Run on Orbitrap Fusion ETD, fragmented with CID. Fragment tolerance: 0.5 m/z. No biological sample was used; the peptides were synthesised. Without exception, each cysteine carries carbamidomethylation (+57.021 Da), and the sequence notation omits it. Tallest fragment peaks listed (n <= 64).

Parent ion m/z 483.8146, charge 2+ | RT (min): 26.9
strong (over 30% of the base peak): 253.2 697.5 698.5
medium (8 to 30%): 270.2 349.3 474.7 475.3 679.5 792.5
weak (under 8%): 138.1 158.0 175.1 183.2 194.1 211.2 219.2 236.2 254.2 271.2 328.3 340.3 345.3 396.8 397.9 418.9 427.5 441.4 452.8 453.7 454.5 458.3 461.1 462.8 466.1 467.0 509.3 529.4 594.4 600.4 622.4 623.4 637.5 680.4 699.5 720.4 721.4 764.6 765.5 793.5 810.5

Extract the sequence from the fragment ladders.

With m/z 483.8146 and charge 2+, the precursor has a neutral mass of 965.615 Da.

y fragments, read from the C-terminus, starting with one water and one proton (19.018):
y1 175.1: +156.1 = R
y3 345.3: +170.2 = a gap that could be A + V, or G + L/I
y5 529.4: +184.1 = a gap that could be A + L/I, or P + S
y6 600.4: +71.0 = A
y7 697.5: +97.1 = P
From the final y ion to the full peptide (MH+): 269.1 = a gap that could be L/I + R

The b ladder begins at 1.007 (a proton) and is read from the N-terminus:
b2 270.2: +269.2 = a gap that could be L/I + R
b ion 509.3: +239.1 = a gap that this step does not resolve
b ion 622.4: +113.1 = L/I
b ion 679.5: +57.1 = G
b ion 792.5: +113.0 = L/I
From the final b ion to the whole peptide (MH+ minus water): 156.1 = R

Given the precursor mass, the b ion at 509.3 and the y ion at 529.4 break bonds that are 71.1 apart: A

Combined: <269.2>PAALGLR. These steps give only the mass of each gap. Leu and Ile weigh the same, so both are written L.

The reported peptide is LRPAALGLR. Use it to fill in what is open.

269.2 Da is LR, whose residues add up to 269.185.
Peptide mass: 965.613 Da (calculated).

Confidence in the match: almost certain
Explained peaks:
175.1 → y1
253.2 → b2-17
270.2 → b2
328.3 → y3-17
345.3 → y3
349.3 → b3-18 or y7^2+
427.5 → y8^2+
474.7 → precursor-18^2+
509.3 → b5
529.4 → y5
600.4 → y6
622.4 → b6
623.4 → b6 isotope
679.5 → b7
697.5 → y7
698.5 → y7 isotope
764.6 → a8
792.5 → b8
793.5 → b8 isotope